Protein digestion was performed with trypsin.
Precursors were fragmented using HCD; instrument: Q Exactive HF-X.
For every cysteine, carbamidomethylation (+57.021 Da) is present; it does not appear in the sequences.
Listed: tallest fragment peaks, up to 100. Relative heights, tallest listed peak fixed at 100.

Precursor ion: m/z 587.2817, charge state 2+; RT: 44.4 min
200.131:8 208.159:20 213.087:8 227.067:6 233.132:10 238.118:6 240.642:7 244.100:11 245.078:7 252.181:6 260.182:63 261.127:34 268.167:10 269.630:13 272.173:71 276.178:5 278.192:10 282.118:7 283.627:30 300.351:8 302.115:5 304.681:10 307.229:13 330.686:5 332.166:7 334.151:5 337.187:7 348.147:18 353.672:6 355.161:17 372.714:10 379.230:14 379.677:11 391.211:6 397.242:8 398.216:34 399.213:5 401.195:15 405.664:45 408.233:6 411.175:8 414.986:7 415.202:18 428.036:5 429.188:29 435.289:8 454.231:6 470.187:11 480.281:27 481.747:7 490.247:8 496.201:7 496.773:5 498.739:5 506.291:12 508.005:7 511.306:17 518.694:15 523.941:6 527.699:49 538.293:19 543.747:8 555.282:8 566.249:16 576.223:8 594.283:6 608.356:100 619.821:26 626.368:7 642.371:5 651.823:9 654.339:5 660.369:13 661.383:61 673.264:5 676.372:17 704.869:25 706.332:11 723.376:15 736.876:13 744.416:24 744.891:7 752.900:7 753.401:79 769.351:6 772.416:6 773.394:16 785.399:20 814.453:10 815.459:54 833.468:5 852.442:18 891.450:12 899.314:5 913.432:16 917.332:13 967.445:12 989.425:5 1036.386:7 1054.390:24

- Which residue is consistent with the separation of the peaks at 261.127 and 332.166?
  The match is alanine (A): gap 71.039, residue mass 71.037.

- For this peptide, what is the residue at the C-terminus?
  Lysine, i.e. K.

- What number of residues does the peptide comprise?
  10 residues.

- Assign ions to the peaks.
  {"208.159": "y2", "307.229": "y3", "435.289": "y4", "661.383": "y6", "913.432": "y8", "261.127": "b2", "332.166": "b3", "744.416": "y7-H3PO4", "372.714": "y7-H3PO4^2+", "815.459": "y8-H3PO4", "408.233": "y8-H3PO4^2+", "481.747": "y9-H3PO4^2+", "268.167": "b3-CH4SO", "415.202": "b4-H3PO4", "769.351": "b7-H3PO4", "233.132": "a2", "538.293": "parent-H3PO4^2+", "555.282": "parent-CH4SO^2+"}

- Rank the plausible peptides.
  IM(ox)AT(ph)PEQVGK(+4), near certain, 99%